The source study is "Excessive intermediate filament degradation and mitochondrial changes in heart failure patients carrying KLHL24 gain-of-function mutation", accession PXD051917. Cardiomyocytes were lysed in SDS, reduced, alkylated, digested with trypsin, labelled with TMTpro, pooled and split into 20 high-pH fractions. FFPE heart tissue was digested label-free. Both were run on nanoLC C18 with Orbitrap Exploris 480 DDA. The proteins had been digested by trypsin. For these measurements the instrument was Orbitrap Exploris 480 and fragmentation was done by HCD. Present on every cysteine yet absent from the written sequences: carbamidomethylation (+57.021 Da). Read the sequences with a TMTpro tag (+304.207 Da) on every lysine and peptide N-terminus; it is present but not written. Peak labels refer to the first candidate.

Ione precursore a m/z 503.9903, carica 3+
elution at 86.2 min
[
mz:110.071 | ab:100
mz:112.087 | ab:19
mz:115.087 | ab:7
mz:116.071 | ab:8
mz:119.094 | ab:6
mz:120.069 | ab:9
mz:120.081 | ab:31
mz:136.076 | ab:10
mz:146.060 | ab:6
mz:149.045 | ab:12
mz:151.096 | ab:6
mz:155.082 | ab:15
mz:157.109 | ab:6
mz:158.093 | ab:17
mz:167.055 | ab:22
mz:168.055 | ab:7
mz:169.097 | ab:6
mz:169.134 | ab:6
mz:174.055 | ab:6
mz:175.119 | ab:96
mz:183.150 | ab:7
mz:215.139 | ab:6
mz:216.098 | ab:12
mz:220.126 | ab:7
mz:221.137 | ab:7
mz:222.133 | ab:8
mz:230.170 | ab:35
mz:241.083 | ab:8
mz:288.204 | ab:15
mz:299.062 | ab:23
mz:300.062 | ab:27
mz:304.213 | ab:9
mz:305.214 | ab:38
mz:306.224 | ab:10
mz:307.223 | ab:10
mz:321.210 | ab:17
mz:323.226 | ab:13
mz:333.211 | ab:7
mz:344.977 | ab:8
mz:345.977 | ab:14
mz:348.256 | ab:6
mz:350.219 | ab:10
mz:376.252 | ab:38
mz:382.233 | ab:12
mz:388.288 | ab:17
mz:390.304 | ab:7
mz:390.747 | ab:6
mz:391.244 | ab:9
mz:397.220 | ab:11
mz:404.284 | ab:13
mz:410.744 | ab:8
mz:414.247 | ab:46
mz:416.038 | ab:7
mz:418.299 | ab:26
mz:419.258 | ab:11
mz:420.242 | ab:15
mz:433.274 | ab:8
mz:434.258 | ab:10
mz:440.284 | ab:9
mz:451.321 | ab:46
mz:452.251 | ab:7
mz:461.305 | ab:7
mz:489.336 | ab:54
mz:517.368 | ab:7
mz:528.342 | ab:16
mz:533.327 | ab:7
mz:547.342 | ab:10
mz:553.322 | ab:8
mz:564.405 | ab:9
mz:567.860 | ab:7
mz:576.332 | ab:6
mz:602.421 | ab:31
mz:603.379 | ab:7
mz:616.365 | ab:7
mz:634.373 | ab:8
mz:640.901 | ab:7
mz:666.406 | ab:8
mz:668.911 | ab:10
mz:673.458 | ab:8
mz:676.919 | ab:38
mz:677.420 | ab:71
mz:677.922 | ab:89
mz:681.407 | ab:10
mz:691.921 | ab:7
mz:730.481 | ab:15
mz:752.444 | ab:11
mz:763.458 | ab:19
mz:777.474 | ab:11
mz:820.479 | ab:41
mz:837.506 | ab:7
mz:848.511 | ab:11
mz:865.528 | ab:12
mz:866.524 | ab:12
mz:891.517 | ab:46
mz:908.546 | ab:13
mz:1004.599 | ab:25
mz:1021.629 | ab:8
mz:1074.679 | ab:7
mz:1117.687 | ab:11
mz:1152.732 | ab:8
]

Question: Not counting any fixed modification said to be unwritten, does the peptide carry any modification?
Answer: Nope.

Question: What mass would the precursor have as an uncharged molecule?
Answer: Taking the proton mass 1.00728 off the m/z and then multiplying by 3 gives 1508.949 Da.

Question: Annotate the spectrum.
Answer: 175.119 = y1, 489.336 = b2, 414.247 = y4, 891.517 = y9-NH3, 820.479 = y8-NH3, 305.214 = tag ion, 376.252 = b1, 602.421 = b3, 1004.599 = y10-NH3, 763.458 = y7-NH3, 112.087 = immonium R-NH3, 158.093 = y1-NH3, 730.481 = b5, 908.546 = y9, 382.233 = y7-NH3++, 419.258 = y8++, 1117.687 = y11-NH3, 397.220 = y4-NH3, 1021.629 = y10, 553.322 = y5-NH3, 666.406 = y6-NH3, 410.744 = y8-NH3++, 673.458 = b4, 837.506 = y8, 567.860 = y11++, 390.747 = y7++, 348.256 = a1, 157.109 = y1-H2O

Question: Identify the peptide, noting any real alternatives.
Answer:
- ALLAGPLRPAAR 99%

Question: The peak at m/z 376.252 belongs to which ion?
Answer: m/z 376.252 corresponds to b1, i.e. the first residue (A), charge 1+.

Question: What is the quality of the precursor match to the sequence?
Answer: The mass error is +1.0 ppm, as the calculated m/z is 503.9898.